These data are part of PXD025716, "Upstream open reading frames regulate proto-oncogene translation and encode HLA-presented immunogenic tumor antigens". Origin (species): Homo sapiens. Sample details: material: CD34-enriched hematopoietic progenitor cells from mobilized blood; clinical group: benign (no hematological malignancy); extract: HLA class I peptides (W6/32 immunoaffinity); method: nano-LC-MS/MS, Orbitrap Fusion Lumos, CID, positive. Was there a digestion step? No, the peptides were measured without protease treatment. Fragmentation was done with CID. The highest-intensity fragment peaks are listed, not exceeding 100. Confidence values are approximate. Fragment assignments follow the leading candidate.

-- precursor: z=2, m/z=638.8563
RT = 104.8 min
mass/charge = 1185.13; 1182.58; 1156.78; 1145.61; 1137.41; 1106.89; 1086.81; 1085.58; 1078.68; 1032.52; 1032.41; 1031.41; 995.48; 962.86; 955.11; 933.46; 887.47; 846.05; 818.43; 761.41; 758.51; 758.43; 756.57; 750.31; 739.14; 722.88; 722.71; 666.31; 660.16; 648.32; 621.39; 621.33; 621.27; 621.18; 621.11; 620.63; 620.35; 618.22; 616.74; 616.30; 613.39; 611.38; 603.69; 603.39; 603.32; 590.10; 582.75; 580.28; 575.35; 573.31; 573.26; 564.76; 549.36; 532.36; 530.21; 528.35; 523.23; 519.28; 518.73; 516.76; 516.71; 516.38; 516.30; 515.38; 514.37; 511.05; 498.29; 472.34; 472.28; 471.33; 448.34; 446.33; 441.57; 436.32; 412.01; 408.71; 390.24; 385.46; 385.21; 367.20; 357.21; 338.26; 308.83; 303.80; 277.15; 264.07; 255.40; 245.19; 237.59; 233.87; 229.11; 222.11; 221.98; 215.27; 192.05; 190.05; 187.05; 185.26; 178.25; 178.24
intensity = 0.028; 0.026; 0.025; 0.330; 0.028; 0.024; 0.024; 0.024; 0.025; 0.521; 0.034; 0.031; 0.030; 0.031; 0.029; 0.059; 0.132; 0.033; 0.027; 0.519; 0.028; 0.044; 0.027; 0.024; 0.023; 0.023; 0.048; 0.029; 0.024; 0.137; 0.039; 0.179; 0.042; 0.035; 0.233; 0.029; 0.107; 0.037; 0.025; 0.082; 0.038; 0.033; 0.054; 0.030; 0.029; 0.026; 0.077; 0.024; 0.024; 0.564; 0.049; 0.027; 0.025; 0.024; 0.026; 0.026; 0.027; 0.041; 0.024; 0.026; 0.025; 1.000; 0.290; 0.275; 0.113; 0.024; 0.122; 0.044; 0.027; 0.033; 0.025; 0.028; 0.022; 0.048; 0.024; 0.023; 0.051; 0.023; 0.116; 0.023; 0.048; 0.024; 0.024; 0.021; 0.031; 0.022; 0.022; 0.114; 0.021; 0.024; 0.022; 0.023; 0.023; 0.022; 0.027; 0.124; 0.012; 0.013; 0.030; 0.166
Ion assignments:
ion	m/z
b9	1032.52
b6	761.41
b10	1145.61
y5	516.30
b5	648.32
y8	887.47
y5-H2O	498.29
internal-IGDV	385.21
y2	245.19
b8	933.46
b3	390.24
y7	758.43
b4	519.28
b2	277.15
b7	818.43
First choice: YLIEEIGDVLL, 99%
Molecular formula: C60H97N11O19; Calculated mass: 1275.6962 Da; Precursor mass error: +1.4 ppm; Intensity explained: 34%; Bond coverage: 9 of 10; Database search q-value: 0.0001